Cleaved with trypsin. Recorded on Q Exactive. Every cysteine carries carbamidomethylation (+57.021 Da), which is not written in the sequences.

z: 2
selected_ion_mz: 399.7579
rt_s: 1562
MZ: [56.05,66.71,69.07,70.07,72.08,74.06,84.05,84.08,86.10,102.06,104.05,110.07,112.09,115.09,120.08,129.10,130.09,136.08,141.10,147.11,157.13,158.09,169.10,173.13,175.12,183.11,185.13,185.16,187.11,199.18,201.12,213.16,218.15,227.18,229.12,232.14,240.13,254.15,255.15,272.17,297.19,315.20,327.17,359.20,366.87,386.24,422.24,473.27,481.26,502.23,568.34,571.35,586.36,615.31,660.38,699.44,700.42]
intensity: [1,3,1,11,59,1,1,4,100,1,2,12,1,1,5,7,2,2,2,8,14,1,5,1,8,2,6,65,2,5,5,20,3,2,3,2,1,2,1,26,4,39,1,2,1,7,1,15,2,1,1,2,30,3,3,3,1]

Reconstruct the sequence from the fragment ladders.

Precursor (2+) at m/z 399.7579: neutral mass 797.501 Da.

The y series is read from the C-terminus and starts from water plus a proton (19.018):
y1 147.11: +128.09 = K
y2 218.15: +71.04 = A
y3 315.20: +97.05 = P
y4 386.24: +71.04 = A
y5 473.27: +87.03 = S
y6 586.36: +113.09 = L/I
y7 699.44: +113.08 = L/I
Interval from the last y ion to the full peptide (MH+): 99.07 = V

matched_peptide = VIISAPAK; calculated_mass = 797.501 Da. Note that the steps do not separate L from I.

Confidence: 0.99
Assigned peaks:
- 147.11: y1
- 218.15: y2
- 315.20: y3
- 386.24: y4
- 473.27: y5
- 586.36: y6
- 699.44: y7
- 213.16: b2
- 129.10: y1-H2O
- 130.09: y1-NH3
- 201.12: y2-NH3
- 297.19: y3-H2O
- 568.34: y6-H2O
- 185.16: a2
- 141.10: int(AP-CO)
- 169.10: int(AP)
- 199.18: int(II-CO)
- 227.18: int(II)
- 240.13: int(APA)
- 327.17: int(SAPA)
- 70.07: immonium P
- 72.08: immonium V
- 84.08: immonium K-NH3
- 86.10: immonium L/I